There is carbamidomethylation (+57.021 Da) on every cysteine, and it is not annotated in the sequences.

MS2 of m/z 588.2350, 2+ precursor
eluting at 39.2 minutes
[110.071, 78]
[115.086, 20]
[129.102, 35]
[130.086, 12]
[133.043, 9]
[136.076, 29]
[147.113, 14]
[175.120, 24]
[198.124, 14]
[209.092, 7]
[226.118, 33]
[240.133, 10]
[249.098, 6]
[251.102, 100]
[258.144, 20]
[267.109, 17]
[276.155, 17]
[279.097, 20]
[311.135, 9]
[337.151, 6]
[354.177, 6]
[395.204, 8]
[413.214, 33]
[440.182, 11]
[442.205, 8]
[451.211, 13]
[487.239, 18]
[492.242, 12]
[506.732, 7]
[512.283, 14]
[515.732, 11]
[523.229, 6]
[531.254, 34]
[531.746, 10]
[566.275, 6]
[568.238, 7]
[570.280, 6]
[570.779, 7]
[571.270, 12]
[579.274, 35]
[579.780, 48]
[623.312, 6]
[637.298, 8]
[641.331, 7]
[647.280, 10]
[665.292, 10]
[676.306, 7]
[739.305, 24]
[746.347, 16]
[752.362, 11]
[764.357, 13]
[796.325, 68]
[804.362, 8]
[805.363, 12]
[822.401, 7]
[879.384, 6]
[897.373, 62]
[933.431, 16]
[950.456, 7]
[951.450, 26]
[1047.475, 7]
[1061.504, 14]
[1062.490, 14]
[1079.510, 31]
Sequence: DYTGCSTSER (99%)
Formula: C45H70N14O21S; Monoisotopic mass: 1174.4561 Da; Error: -0.5 ppm; Explained intensity: 33%; Backbone bonds with an ion: 6 of 9; Protein match: Myelin protein zero-like protein 1 (Mpzl1, Q3TEW6); Residues: 199-208; Organism: Mus musculus; Precursor neutral mass: 1174.455 Da; Order not fixed by the main ion series: D1-Y2, T7-E9
Peak annotations: 251.102 -> a(2); 796.325 -> y(7); 897.373 -> y(8); 579.274 -> y(5); 136.076 -> immonium Y; 175.120 -> y(1); 739.305 -> y(6); 279.097 -> b(2); 492.242 -> y(4); 440.182 -> y(8)-H2O++; 133.043 -> immonium C(cam)

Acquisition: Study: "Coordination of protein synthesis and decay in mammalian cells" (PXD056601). Source organism: Mus musculus. The peptides result from digestion with trypsin. Instrument = Orbitrap Exploris 480; fragmentation = HCD.